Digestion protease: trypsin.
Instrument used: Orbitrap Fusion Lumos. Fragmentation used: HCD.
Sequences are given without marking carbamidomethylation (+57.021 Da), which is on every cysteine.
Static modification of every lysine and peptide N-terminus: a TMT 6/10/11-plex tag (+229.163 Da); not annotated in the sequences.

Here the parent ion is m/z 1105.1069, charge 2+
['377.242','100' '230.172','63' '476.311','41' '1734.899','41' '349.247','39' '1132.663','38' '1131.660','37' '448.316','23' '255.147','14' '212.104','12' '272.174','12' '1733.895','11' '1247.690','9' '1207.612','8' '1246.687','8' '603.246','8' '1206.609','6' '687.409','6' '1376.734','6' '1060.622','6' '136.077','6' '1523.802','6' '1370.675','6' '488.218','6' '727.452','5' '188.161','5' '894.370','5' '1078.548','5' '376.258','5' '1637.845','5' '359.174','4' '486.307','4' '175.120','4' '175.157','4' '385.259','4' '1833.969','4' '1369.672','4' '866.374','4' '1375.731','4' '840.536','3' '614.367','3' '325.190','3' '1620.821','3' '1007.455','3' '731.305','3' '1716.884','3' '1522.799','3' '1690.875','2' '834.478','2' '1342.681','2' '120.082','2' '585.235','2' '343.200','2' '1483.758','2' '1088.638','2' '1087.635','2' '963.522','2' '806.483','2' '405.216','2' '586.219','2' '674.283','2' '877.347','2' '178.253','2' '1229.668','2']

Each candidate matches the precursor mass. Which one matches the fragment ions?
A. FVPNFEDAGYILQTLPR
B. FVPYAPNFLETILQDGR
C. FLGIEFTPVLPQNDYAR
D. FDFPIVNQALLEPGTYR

It is A, FVPNFEDAGYILQTLPR. Ion types: b and y; matched: 21 for A, 4 for B, 2 for C and 2 for D.

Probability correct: 99%
Peak annotations:
y(1): 175.120
y(2): 272.174
y(3): 385.259
y(4): 486.307
y(5): 614.367
y(6): 727.452
y(7): 840.536
y(9): 1060.622
y(10): 1131.660
y(11): 1246.687
y(12): 1375.731
y(13): 1522.799
y(15): 1733.895
b(1): 377.242
b(2): 476.311
b(4): 687.409
b(5): 834.478
b(6): 963.522
b(7): 1078.548
b(9): 1206.609
b(10): 1369.672
y(2)-NH3: 255.147
y(11)-NH3: 1229.668
y(15)-NH3: 1716.884
a(1): 349.247
a(2): 448.316
a(5): 806.483
PN internal: 212.104
LQT-H2O internal: 325.190
LQT internal: 343.200
PNF internal: 359.174
AGYI internal: 405.216
PNFE internal: 488.218
PNFED internal: 603.246
PNFEDA internal: 674.283
immonium F: 120.082
immonium Y: 136.077
tag ion: 230.172
y(10) 13C: 1132.663
b(9) 13C: 1207.612
y(11) 13C: 1247.690
b(10) 13C: 1370.675